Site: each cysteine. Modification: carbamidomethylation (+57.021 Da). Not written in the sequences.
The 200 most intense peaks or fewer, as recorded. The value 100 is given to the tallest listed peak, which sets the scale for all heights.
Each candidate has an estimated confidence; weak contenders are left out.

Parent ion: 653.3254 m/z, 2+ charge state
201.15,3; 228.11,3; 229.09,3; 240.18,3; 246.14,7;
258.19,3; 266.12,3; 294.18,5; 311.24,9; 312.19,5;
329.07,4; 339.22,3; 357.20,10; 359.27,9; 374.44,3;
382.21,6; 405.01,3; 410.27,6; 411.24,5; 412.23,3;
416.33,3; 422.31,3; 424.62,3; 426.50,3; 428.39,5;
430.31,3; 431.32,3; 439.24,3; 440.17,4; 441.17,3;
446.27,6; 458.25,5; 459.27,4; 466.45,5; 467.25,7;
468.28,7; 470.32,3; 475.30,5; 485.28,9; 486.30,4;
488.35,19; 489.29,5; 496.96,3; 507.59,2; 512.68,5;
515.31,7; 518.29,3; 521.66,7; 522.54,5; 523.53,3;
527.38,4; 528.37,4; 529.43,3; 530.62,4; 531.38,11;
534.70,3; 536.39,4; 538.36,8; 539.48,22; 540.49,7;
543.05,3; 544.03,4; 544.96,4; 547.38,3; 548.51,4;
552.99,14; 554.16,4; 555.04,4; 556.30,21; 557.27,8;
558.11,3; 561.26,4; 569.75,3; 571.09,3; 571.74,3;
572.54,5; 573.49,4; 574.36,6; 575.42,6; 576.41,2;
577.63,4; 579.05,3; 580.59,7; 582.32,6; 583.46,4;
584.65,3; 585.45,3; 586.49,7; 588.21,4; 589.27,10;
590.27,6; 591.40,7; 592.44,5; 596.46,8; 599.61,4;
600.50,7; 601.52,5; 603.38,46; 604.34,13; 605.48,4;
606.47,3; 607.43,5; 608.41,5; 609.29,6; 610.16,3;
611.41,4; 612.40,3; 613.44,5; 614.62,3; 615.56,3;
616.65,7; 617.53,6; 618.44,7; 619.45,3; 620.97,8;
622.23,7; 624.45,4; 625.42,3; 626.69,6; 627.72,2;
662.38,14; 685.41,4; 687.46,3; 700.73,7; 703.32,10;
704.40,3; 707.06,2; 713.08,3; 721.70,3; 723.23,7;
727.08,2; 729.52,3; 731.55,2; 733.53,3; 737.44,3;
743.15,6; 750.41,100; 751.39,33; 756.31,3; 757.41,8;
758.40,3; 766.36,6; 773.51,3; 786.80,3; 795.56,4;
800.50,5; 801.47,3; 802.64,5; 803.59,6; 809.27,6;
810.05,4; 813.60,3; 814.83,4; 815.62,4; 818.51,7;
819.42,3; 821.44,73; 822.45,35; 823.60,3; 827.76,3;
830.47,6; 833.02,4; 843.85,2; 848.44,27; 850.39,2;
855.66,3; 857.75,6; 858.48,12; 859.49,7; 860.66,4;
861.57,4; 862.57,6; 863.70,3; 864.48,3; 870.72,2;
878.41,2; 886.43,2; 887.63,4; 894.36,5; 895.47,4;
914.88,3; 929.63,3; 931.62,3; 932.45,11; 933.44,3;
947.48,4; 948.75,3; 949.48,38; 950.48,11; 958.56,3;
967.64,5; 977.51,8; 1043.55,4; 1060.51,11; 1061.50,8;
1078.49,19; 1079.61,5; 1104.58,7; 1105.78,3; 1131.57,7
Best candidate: AGVEQAFDELAR - 99%
Modified residues: none | Formula: C56H88N16O20 | Precursor mass error: +0.1 ppm | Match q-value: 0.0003 | Organism: Trypanosoma cruzi | Residues the ladder does not order: A1-G2
Fragment ions:
  246.14 y2 +AR
  359.27 y3 +L
  488.35 y4 +E
  603.38 y5 +D
  750.41 y6 +F
  821.44 y7 +A
  949.48 y8 +Q
  1078.49 y9 +E
  589.27 y10++ +V
  357.20 b4
  485.28 b5 +Q
  556.30 b6 +A
  703.32 b7 +F
  947.48 b9 +DE
  1060.51 b10 +L
  1131.57 b11 +A
  932.45 y8-NH3
  339.22 b4-H2O
  467.25 b5-H2O
  468.28 b5-NH3
  486.30 b5 13C
  489.29 y4 13C
  557.27 b6 13C
  604.34 y5 13C
  704.40 b7 13C
  751.39 y6 13C
  822.45 y7 13C
  933.44 y8-NH3 13C
  950.48 y8 13C
  1079.61 y9 13C

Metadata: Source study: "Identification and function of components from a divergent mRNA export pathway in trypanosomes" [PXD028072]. The sample analysed here came from Trypanosoma cruzi Dm28c. Digestion protease: trypsin. The peptides were measured on LTQ Orbitrap XL ETD. Expect fragment mass errors of up to 0.5 m/z.